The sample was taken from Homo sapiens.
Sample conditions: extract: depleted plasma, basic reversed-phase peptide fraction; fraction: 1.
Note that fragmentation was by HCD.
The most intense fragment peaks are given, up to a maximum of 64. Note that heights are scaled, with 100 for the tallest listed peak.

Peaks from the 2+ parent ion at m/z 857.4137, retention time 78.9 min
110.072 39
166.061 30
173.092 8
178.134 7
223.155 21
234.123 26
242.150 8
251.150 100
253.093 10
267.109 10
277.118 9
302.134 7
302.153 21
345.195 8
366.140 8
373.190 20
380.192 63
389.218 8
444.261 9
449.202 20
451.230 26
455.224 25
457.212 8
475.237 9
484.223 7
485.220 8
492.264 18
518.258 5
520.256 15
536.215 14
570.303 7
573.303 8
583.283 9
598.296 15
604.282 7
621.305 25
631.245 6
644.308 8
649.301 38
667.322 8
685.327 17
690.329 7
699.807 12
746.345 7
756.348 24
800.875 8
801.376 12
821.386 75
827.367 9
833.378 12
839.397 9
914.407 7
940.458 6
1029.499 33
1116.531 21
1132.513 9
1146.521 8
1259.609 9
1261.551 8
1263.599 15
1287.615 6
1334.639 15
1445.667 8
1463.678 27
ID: LHEAFSPVSYQHDLA
Confidence: 99%
Modified residues: none | Chemical formula: C78H112N20O24 | Precursor error: -1.7 ppm | Taxon: Homo sapiens
Peak assignments:
110.072 39 Imm-H
166.061 30 ?
173.092 8 ?
178.134 7 ?
223.155 21 a2
234.123 26 ?
242.150 8 ?
251.150 100 b2
253.093 10 internal-HD
267.109 10 internal-HE
277.118 9 ?
302.134 7 ?
302.153 21 ?
345.195 8 ?
366.140 8 ?
373.190 20 ?
380.192 63 b3
389.218 8 ?
444.261 9 ?
449.202 20 ?
451.230 26 b4
455.224 25 y4
457.212 8 ?
475.237 9 ?
484.223 7 ?
485.220 8 ?
492.264 18 ?
518.258 5 ?
520.256 15 ?
536.215 14 ?
570.303 7 a5
573.303 8 ?
583.283 9 y5
598.296 15 b5
604.282 7 ?
621.305 25 b11-18^2
631.245 6 ?
644.308 8 ?
649.301 38 ?
667.322 8 b6-18
685.327 17 b6
690.329 7 b12-17^2
699.807 12 ?
746.345 7 y6
756.348 24 b13^2
800.875 8 y14^2
801.376 12 y14^2+i
821.386 75 ?
827.367 9 ?
833.378 12 y7
839.397 9 ?
914.407 7 ?
940.458 6 ?
1029.499 33 y9
1116.531 21 y10
1132.513 9 ?
1146.521 8 ?
1259.609 9 b11
1261.551 8 ?
1263.599 15 y11
1287.615 6 ?
1334.639 15 y12
1445.667 8 y13-18
1463.678 27 y13